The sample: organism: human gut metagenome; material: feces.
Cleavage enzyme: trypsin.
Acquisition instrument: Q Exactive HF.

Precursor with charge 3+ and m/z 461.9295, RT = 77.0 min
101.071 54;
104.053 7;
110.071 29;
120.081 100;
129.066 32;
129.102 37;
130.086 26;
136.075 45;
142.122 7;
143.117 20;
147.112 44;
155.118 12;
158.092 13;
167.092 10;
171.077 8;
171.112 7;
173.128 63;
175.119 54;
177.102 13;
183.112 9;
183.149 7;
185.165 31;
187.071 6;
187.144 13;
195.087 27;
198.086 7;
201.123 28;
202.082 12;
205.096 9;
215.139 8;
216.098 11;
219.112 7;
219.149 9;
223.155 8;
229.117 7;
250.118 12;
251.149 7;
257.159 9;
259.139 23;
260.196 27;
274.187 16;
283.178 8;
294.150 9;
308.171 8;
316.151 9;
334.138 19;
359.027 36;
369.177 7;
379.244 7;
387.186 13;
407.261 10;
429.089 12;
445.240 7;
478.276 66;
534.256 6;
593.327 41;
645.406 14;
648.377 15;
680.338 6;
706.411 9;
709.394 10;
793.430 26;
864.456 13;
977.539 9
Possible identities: {"LVGHITDGIGFVR": "99%"}
Modified residues: none
Molecular formula: C63H102N18O17
Monoisotopic mass: 1382.7670 Da
Bond coverage: 6 of 12
Measured neutral mass: 1382.767 Da
Order not fixed by the main ion series: L1-H4, T6-D7, G8-I9, G10-F11
Identified fragments:
Imm-F	120.081
y4+	478.276
y1+	175.119
a2+	185.165
Imm-H	110.071
y2+	274.187
y6+	648.377
int ITDG	387.186
y8+	864.456
y1-NH3+	158.092
y9+	977.539
y2-NH3+	257.159
int GHI	308.171